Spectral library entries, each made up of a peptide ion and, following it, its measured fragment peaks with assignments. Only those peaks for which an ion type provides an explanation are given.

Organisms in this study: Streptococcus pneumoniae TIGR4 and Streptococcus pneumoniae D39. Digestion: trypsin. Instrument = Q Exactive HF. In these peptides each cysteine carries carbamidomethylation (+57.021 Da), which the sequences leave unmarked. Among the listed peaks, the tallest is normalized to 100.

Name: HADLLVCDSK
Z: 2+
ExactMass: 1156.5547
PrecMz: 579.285
Mz: [86.097,110.071,129.101,130.088,147.113,181.109,209.104,234.144,324.133,608.273]
rel_int: [14,100,23,11,18,30,40,30,16,19]
assignment: ["immonium L/I","immonium H","y1-H2O","y1-NH3","y1","a2","b2","y2","b3","y5"]
Est. probability: 0.99

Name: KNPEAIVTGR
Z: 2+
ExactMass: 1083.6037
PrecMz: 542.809
Mz: [86.097,175.120,225.137,226.120,232.141,243.144,298.140,333.189,411.224,421.745,432.257,545.337,616.379,745.424,824.465,842.474,956.510]
rel_int: [100,10,6,25,6,19,15,7,7,18,18,14,35,9,48,66,9]
assignment: ["immonium L/I","y1","b2-H2O","b2-NH3","y2","b2","int(PEA)","y3","int(PEAI)","y8^2+","y4","y5","y6","y7","y8-H2O","y8","y9"]
Est. probability: 0.99

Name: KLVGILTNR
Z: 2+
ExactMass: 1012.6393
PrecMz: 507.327
Mz: [84.081,86.096,101.108,175.119,224.174,225.159,242.186,323.242,390.206,503.296,616.375,673.396,772.464,885.539]
rel_int: [100,18,10,15,10,7,12,11,12,15,6,39,46,18]
assignment: ["immonium K-NH3","immonium L/I","a1","y1","b2-H2O","b2-NH3","b2","b3-H2O","y3","y4","y5","y6","y7","y8"]
Est. probability: 0.99

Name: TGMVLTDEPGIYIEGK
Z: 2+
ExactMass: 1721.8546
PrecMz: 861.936
Mz: [159.076,204.134,290.115,315.165,389.188,431.225,446.266,609.322,876.475,1120.561]
rel_int: [32,31,94,31,43,36,32,39,100,29]
assignment: ["b2","y2","b3","y3-H2O","b4","int(PGIY)","y4","y5","y8","y10"]
Est. probability: 0.99

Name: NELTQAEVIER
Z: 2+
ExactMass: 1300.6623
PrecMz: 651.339
Mz: [101.071,175.119,187.144,197.129,215.140,216.100,230.114,244.092,304.160,339.168,340.153,357.176,400.220,413.725,417.244,440.214,458.228,464.742,516.316,627.348,645.357,716.390,826.444,827.427,844.451,928.479,945.499,1058.578]
rel_int: [4,35,4,4,10,71,8,100,9,9,11,40,5,6,17,6,6,3,25,5,30,58,9,16,42,4,89,37]
assignment: ["immonium Q","y1","int(LT-CO)","int(LT-H2O)","int(LT)","a2","int(TQ)","b2","y2","b3-H2O","b3-NH3","b3","y3-NH3","y7-H2O^2+","y3","b4-H2O","b4","y8-NH3^2+","y4","y5-H2O","y5","y6","y7-H2O","y7-NH3","y7","y8-NH3","y8","y9"]
Est. probability: 0.99